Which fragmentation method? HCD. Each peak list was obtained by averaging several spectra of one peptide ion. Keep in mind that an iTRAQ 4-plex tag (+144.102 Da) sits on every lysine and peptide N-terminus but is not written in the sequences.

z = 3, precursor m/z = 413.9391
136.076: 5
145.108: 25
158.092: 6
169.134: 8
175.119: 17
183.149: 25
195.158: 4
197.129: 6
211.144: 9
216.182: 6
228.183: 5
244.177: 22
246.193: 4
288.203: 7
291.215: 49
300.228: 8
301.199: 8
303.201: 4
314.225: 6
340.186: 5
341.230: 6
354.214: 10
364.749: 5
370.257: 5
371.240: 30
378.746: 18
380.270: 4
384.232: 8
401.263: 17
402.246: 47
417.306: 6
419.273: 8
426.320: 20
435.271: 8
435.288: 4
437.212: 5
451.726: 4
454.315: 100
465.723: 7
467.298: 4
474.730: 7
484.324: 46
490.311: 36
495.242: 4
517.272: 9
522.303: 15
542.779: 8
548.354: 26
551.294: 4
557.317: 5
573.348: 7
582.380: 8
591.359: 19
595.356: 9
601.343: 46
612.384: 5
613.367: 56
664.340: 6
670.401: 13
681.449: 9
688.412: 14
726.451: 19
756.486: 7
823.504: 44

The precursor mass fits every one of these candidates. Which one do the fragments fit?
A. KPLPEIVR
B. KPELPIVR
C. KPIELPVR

Selected: C, KPIELPVR. How many b and y ions does each candidate match? 6 for A, 7 for B and 11 for C.

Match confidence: 99%
Peak labels: y(5)+ at 613.37, y(4)+ at 484.32, y(7)+ at 823.50, y(3)+ at 371.24, intact tag at 145.11, y(6)+ at 726.45, b(4)++ at 378.75, y(1)+ at 175.12, y(3)-NH3+ at 354.21, y(5)-H2O+ at 595.36, b(4)+ at 756.49, y(1)-NH3+ at 158.09, b(3)++ at 314.23, b(1)+ at 417.31, internal PIE at 340.19, y(4)-NH3+ at 467.30, b(5)++ at 435.29